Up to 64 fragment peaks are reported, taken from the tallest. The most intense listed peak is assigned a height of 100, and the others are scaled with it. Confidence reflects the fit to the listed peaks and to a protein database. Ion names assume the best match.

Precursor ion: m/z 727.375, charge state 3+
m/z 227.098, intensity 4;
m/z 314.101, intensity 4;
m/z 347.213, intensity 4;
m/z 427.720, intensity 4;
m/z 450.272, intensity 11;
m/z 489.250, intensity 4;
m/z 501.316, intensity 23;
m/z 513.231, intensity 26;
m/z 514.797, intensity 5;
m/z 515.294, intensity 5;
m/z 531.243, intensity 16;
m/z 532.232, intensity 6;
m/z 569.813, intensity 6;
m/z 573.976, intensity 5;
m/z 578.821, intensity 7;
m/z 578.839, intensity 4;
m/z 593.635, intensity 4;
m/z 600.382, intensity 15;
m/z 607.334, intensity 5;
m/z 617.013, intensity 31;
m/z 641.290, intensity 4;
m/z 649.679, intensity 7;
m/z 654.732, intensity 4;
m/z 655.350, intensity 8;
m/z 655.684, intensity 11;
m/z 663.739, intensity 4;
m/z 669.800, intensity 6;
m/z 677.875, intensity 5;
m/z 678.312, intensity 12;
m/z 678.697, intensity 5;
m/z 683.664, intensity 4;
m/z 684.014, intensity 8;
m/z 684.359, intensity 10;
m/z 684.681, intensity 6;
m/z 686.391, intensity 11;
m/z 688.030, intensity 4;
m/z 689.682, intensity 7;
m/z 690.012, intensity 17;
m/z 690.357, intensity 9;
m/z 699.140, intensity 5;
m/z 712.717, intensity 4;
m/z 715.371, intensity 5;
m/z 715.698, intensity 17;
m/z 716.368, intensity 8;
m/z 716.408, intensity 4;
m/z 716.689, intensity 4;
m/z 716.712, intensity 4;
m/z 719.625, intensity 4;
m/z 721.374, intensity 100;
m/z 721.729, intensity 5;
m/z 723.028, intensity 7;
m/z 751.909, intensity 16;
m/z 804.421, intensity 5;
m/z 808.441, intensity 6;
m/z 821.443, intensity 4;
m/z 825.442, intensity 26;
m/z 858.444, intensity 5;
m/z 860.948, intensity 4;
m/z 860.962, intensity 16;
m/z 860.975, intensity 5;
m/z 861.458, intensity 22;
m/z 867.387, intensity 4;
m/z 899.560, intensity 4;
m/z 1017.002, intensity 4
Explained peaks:
501.316 → y4
600.382 → y5
899.560 → y8
450.272 → y8++
514.797 → y9++
578.821 → y10++
686.391 → y12++
751.909 → y13++
825.442 → y14++
860.962 → y15++
617.013 → y16+++
655.350 → y17+++
684.359 → y18+++
531.243 → b5
678.312 → b6
641.290 → b11++
669.800 → b12++
569.813 → y10-H2O++
677.875 → y12-NH3++
314.101 → b3-H2O
513.231 → b5-H2O
721.374 → parent-H2O+++
515.294 → y9++ iso1
655.684 → y17+++ iso1
861.458 → y15++ iso1
Candidate sequences: {"ESDKAFMSKQEGNKVVNRL": "99%"}
Modifications: none; Monoisotopic mass: 2179.1056 Da; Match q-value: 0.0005

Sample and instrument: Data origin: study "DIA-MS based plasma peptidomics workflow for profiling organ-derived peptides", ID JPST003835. Sample: Mus musculus. Recorded for this sample: material: plasma; extract: endogenous peptide extract. The analysis was done without digesting the sample with a protease. Spectra were acquired on timsTOF HT.